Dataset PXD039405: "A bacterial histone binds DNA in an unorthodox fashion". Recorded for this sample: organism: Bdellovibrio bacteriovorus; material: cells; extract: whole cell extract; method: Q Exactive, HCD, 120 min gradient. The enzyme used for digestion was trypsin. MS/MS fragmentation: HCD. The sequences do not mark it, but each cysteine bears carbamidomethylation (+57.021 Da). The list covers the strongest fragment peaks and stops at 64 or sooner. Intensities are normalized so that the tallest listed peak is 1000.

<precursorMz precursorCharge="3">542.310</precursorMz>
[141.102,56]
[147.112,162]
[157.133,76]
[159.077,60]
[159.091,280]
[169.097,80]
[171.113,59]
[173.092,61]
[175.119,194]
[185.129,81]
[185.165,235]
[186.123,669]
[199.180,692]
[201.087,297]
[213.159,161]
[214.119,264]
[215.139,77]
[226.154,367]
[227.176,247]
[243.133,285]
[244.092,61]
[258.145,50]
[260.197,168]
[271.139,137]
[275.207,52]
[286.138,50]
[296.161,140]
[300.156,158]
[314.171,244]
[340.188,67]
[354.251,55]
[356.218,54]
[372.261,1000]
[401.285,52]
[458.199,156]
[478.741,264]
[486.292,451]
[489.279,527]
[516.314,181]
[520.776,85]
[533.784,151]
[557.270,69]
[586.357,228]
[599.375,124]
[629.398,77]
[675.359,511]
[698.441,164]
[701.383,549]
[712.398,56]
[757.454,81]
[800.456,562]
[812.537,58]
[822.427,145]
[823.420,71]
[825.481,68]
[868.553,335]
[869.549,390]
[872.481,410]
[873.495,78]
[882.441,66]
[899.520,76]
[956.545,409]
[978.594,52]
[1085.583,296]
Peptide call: LLEALEGVVDVDPKK (0.99)
Mods: none
Chemical formula: C73H125N17O24
Calculated monoisotopic mass: 1623.9083 Da
Intensity explained: 38%
Bonds covered: 11 of 14
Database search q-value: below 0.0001
Neutral mass: 1623.908 Da
Interpreted peaks:
[141.102,56] [?]
[147.112,162] [y1+]
[157.133,76] [?]
[159.077,60] [?]
[159.091,280] [?]
[169.097,80] [?]
[171.113,59] [?]
[173.092,61] [?]
[175.119,194] [?]
[185.129,81] [?]
[185.165,235] [?]
[186.123,669] [?]
[199.180,692] [a2+]
[201.087,297] [?]
[213.159,161] [?]
[214.119,264] [?]
[215.139,77] [?]
[226.154,367] [?]
[227.176,247] [b2+]
[243.133,285] [?]
[244.092,61] [?]
[258.145,50] [?]
[260.197,168] [?]
[271.139,137] [?]
[275.207,52] [y2+]
[286.138,50] [internal-EGV]
[296.161,140] [internal-LEA-H2O]
[300.156,158] [internal-LEG]
[314.171,244] [internal-LEA]
[340.188,67] [?]
[354.251,55] [y3-H2O+]
[356.218,54] [b3+]
[372.261,1000] [y3+]
[401.285,52] [?]
[458.199,156] [?]
[478.741,264] [?]
[486.292,451] [?]
[489.279,527] [?]
[516.314,181] [?]
[520.776,85] [?]
[533.784,151] [?]
[557.270,69] [?]
[586.357,228] [y5+]
[599.375,124] [?]
[629.398,77] [?]
[675.359,511] [?]
[698.441,164] [?]
[701.383,549] [y6+]
[712.398,56] [?]
[757.454,81] [?]
[800.456,562] [y7+]
[812.537,58] [?]
[822.427,145] [?]
[823.420,71] [?]
[825.481,68] [b8+]
[868.553,335] [?]
[869.549,390] [?]
[872.481,410] [?]
[873.495,78] [?]
[882.441,66] [?]
[899.520,76] [y8+]
[956.545,409] [y9+]
[978.594,52] [?]
[1085.583,296] [y10+]
Likely also present: SAGNQVDQFWSNIR (3+), giving b2+ 159.077, y1+ 175.119, b5+ 458.199, y4+ 489.279, b6+ 557.270, y5+ 675.359, y6+ 822.427